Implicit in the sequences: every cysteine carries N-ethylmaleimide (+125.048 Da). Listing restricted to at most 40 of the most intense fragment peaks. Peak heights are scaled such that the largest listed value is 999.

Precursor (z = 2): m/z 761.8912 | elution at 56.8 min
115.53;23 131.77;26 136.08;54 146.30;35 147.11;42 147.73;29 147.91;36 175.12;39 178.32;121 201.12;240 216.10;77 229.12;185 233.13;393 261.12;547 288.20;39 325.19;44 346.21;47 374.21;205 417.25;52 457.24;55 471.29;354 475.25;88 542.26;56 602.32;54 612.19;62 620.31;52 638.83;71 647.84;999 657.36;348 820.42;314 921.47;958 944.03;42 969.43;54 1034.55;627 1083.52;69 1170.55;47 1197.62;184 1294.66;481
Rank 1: VEPYITYGEPNLK
Conf.: confident
Not ruled out: none found
Modifications: none
Elemental formula: C71H107N15O22
Theoretical neutral mass: 1521.7715 Da
Intensity explained: 85%
Backbone bonds with an ion: 8 of 12
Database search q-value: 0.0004
Residues the ladder does not order: V1-E2, G8-E9, P10-L12
Ion assignments: imm. Y 136.08; y1 147.11; a2 201.12; b2 229.12; internal PY-CO 233.13; internal PY 261.12; internal PNL 325.19; internal PYI 374.21; y4 471.29; b5 602.32; y11-H2O²⁺ 638.83; y11²⁺ 647.84; y6 657.36; y7 820.42; y8 921.47; y9 1034.55; y10 1197.62; y11 1294.66

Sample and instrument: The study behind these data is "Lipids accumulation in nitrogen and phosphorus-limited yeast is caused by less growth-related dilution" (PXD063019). Organisms in this study: Yarrowia lipolytica and Rhodotorula toruloides. Experimental condition: strain: IFO0880; material: cells; method: label-free data-dependent acquisition, Orbitrap Fusion Lumos. Protease used: trypsin. Fragmentation method: HCD.